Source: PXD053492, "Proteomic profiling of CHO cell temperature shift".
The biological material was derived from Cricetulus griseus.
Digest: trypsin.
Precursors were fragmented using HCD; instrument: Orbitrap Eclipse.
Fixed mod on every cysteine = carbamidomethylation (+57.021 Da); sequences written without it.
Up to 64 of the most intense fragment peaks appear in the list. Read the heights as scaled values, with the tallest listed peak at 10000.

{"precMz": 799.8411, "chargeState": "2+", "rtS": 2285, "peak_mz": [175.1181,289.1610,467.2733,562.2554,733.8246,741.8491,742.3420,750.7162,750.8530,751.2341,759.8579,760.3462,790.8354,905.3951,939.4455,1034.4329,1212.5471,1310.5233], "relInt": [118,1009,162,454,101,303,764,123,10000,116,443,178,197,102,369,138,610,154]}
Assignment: RQIS[Phospho]EEVDSADNR [85%]; alternatively anything else [15%]
PTMs: phosphorylation on S4
Elemental formula: C59H100N21O29P
Bond coverage: 5 of 12
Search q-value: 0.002
Measured neutral mass: 1597.668 Da
Stretches of unproven order: R1-S4, E6-D8, S9-D11
Peak assignments: 175.12 [y1], 289.16 [y2], 562.26 [y5], 905.40 [y8], 1034.43 [y9], 1310.52 [b11], 467.27 [b4-H3PO4], 939.45 [b8-H3PO4], 1212.55 [b11-H3PO4], 750.85 [prec-H3PO4²⁺], 790.84 [prec-H2O²⁺]